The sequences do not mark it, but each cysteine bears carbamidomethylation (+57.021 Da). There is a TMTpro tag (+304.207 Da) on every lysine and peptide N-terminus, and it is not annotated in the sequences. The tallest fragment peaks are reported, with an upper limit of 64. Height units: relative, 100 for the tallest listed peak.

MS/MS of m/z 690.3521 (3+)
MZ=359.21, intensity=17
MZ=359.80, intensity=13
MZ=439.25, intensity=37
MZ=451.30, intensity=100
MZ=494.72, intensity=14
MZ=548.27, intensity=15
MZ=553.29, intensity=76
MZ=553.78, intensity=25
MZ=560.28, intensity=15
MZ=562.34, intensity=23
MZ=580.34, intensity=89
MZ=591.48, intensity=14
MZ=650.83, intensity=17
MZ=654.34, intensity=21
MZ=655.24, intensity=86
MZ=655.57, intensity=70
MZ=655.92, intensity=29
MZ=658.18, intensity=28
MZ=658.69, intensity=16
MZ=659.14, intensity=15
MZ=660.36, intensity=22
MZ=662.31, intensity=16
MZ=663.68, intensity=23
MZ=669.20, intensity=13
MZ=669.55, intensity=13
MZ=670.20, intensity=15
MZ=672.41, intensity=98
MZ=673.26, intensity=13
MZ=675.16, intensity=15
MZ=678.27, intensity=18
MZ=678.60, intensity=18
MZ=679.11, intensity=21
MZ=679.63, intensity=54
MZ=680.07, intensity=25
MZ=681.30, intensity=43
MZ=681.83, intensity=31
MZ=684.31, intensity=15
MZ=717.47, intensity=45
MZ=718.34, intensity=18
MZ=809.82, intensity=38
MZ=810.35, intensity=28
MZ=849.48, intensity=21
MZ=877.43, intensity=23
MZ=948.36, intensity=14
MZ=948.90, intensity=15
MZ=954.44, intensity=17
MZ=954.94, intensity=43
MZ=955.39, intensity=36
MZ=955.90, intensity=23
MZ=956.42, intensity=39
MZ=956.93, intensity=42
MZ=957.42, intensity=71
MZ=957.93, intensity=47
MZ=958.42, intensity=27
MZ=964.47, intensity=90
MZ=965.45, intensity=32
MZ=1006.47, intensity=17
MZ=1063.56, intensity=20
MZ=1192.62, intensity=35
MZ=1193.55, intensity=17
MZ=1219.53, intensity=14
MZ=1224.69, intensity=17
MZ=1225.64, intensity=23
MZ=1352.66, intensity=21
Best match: ENSTLDVECHEK
Probability correct: 99%
Not ruled out: none
Elemental formula: C74[13C]14H143N19[15N]4O31S; Theoretical neutral mass: 2068.0392 Da; Error: -2.3 ppm; Intensity explained: 35%; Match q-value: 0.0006; Organism: Homo sapiens; Stretches of unproven order: E1-N2, S3-L5
Annotated peaks: 451.30 y1 +K, 580.34 y2 +E, 717.47 y3 +H, 359.21 y3++, 877.43 y4 +C, 1006.47 y5 +E, 553.29 y6++ +V, 548.27 b2 +EN, 849.48 b5 +STL, 964.47 b6 +D, 1063.56 b7 +V, 1192.62 b8 +E, 1352.66 b9 +C, 809.82 b11++ +HE, 562.34 y2-H2O, 684.31 precursor-H2O+++, 965.45 b6 isotope, 1193.55 b8 isotope

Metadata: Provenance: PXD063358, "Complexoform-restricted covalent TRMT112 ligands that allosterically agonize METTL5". The sample was prepared from Homo sapiens. Conditions of this sample: strain: Ramos; material: cells; extract: streptavidin enrichment of probe-labelled proteins (protein-directed ABPP); method: TMT multiplex, MS3, Orbitrap; multiplexed conditions: DMSO or competitors FWG-1A, FWG-1B, FWG-2A, FWG-2B (50 µM, 3 h) followed by alkyne probes FWG-3A, FWG-3B, FWG-4A, FWG-4B (10 µM, 1 h); fraction: 04. Digestion of the proteins employed trypsin. Peptide fragmentation: CID. Fragment m/z values are accurate only to about 0.5.